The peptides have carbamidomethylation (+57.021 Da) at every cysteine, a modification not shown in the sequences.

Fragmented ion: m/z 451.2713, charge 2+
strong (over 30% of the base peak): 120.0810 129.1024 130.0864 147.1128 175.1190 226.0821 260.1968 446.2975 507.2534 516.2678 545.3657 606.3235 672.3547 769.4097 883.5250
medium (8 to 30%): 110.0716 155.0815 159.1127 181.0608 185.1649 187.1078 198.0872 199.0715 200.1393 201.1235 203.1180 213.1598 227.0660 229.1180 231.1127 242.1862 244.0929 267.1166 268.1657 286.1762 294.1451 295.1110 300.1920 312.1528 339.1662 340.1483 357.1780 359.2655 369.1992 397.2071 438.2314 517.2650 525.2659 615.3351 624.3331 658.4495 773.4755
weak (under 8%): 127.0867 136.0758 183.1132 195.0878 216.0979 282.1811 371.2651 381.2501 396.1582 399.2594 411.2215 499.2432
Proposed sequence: QDIVSVLK, secure, 99%
Modifications: none
Elemental formula: C40H72N10O13
Monoisotopic mass: 900.5280 Da
Precursor error: +0.0 ppm
Explained intensity: 59%
Bond coverage: 7 of 7
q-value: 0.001
Order not shown by the fragments: none
Ions assigned: 129.1024 y1-H2O; 130.0864 y1-NH3; 147.1128 y1; 159.1127 int VS-CO; 185.1649 int IV-CO; 187.1078 int VS; 201.1235 int DI-CO; 213.1598 int IV; 216.0979 a2; 226.0821 b2-H2O; 227.0660 b2-NH3; 229.1180 int DI; 242.1862 y2-H2O; 244.0929 b2; 260.1968 y2; 268.1657 int VSV-H2O; 282.1811 int IVS-H2O; 286.1762 int VSV; 300.1920 int IVS; 339.1662 b3-H2O; 340.1483 b3-NH3; 357.1780 b3; 359.2655 y3; 399.2594 int IVSV; 438.2314 b4-H2O; 446.2975 y4; 525.2659 b5-H2O; 545.3657 y5; 624.3331 b6-H2O; 658.4495 y6; 773.4755 y7

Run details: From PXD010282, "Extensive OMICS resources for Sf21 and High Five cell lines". Species in the dataset: Spodoptera frugiperda and Trichoplusia ni. Sample conditions: strain: Sf21; material: cells; extract: tryptic peptides, high pH reversed-phase prefractionated; method: MaxQuant Andromeda peak list, HCD FTMS. The proteins had been digested by trypsin. Charge deconvolution was applied to those fragments whose charge was readable.